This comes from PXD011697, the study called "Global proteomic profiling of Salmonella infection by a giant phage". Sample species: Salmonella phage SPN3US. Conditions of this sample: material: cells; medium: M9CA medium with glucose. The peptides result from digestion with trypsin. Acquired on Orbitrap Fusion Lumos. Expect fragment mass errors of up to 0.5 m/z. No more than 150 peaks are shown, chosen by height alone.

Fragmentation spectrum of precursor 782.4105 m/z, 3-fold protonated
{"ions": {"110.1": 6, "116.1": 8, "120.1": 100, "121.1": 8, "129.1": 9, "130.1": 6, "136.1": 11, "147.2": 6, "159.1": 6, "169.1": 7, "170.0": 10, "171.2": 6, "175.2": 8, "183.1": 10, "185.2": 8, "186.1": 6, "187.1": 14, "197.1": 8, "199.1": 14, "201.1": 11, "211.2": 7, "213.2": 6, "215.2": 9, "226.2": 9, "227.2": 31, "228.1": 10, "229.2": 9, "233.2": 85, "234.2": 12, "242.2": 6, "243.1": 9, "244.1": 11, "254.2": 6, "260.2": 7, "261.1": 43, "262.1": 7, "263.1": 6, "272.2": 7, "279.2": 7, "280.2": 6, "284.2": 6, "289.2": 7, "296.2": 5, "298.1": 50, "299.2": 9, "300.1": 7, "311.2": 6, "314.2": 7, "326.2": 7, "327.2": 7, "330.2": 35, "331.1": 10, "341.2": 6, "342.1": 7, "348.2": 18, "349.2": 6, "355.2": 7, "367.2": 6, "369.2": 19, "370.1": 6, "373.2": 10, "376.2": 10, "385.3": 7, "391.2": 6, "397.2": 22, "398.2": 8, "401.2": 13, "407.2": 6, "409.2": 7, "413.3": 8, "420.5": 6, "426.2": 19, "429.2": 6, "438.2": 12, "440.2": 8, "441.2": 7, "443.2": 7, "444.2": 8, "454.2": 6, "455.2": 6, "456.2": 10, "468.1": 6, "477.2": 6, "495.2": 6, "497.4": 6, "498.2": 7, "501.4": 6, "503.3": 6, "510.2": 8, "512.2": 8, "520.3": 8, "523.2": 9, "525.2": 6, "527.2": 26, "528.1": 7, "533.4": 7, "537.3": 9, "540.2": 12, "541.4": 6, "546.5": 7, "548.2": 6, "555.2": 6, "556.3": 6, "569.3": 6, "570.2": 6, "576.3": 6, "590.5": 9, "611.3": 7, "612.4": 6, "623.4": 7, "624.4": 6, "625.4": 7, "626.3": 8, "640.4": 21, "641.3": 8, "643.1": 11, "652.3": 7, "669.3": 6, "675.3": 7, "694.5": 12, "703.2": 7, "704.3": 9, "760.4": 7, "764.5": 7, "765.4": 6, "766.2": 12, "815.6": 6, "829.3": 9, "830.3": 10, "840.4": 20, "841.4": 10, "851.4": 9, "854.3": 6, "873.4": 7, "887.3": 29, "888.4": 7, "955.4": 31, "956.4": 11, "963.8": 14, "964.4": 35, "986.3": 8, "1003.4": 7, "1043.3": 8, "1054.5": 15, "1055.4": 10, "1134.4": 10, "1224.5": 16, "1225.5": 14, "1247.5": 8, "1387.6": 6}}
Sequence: FLSAPEAVE[+14.0157]YGLVDSILTHRN, probability 0.70; alternatively FLSAPE[+14.0157]AVEYGLVDSILTHRN, probability 0.15
Neutral mass: 2344.210 Da
Peak assignments under the best match: imm H 110.1, imm F 120.1, imm Y 136.1, a2 233.2, b2-H2O 243.1, b2 261.1, y2 289.2, b3-H2O 330.2, b3 348.2, b4-H2O 401.2, y3 426.2, b5-H2O 498.2, y4-NH3 510.2, y4 527.2, y4 13C 528.1, y5 640.4, y5 13C 641.3, y17+++ 643.1, y12++ 694.5, y7 840.4, y7 13C 841.4, y15++ 851.4, y8 955.4, y8 13C 956.4, y17++ 964.4, y9 1054.5, y9 13C 1055.4, y11 1224.5, y11 13C 1225.5